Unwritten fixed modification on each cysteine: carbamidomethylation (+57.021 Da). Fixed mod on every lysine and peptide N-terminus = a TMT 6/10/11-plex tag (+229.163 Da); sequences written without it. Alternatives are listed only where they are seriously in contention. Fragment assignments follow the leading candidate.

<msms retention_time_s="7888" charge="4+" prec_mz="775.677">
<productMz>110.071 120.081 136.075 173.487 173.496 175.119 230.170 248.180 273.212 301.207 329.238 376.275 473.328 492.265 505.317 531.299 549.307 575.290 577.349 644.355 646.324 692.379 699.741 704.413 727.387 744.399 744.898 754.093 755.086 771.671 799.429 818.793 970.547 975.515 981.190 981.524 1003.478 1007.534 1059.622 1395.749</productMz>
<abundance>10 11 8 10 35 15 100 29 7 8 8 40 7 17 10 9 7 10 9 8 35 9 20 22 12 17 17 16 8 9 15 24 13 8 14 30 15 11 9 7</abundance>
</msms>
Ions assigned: 376.275 y1; 505.317 y2; 704.413 y4; 699.741 y12(3+); 818.793 y15(3+); 301.207 b1; 531.299 b3; 646.324 b4; 1003.478 b7; 799.429 b15(3+); 273.212 a1; 136.075 Imm-Y; 230.170 tag ion
Peptide: ATEDELDKYSEALKDAQEK (prob. 0.90)
PTMs: only the fixed ones
Calculated monoisotopic mass: 3098.6795 Da
Explained intensity: 47%
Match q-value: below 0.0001
Residues the ladder does not order: T2-E3, E5-D7, K8-D15, A16-Q17

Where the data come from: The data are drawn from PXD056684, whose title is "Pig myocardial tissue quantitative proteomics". The material is from Sus scrofa domesticus. Sample details: strain: Large White; material: myocardial tissue. Enzyme used for proteolysis: trypsin. These are HCD spectra acquired on Orbitrap Fusion.